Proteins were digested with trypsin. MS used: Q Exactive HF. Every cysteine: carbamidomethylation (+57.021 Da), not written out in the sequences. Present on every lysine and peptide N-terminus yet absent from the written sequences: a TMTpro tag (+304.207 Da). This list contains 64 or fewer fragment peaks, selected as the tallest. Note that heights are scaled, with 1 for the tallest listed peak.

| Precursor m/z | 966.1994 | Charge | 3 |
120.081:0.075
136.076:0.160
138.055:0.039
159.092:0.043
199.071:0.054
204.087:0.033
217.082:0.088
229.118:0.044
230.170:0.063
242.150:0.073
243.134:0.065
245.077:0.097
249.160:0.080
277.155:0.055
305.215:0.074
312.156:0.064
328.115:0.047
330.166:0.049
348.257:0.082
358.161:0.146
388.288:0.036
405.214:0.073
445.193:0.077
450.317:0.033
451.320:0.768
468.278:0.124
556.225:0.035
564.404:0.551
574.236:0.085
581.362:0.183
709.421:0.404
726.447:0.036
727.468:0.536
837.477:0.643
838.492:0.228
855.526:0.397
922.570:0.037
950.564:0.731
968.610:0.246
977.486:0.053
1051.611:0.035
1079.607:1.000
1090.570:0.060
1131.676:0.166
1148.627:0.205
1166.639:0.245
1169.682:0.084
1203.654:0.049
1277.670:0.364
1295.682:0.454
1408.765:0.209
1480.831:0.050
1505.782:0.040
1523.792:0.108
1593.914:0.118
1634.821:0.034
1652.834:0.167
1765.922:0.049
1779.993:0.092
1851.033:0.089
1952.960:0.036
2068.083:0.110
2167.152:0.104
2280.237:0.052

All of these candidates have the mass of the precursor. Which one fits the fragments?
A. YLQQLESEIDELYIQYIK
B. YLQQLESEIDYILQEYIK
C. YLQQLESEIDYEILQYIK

Answer: A (YLQQLESEIDELYIQYIK).

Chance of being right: 99%
Peak annotations: {"451.320": "y1", "564.404": "y2", "727.468": "y3", "855.526": "y4", "968.610": "y5", "1131.676": "y6", "468.278": "b1", "581.362": "b2", "709.421": "b3", "837.477": "b4", "950.564": "b5", "1079.607": "b6", "1166.639": "b7", "1295.682": "b8", "1408.765": "b9", "1523.792": "b10", "1652.834": "b11", "1765.922": "b12", "838.492": "y4-NH3", "1148.627": "b7-H2O", "1277.670": "b8-H2O", "1505.782": "b10-H2O", "1634.821": "b11-H2O", "922.570": "a5", "1051.611": "a6", "199.071": "internal ES-H2O", "217.082": "internal ES", "229.118": "internal ID", "242.150": "internal LQ", "243.134": "internal LE", "245.077": "internal DE", "249.160": "internal LY-CO", "277.155": "internal LY", "312.156": "internal LES-H2O", "330.166": "internal LES", "358.161": "internal EID", "405.214": "internal YIQ", "445.193": "internal SEID", "136.076": "immonium Y", "305.215": "intact tag"}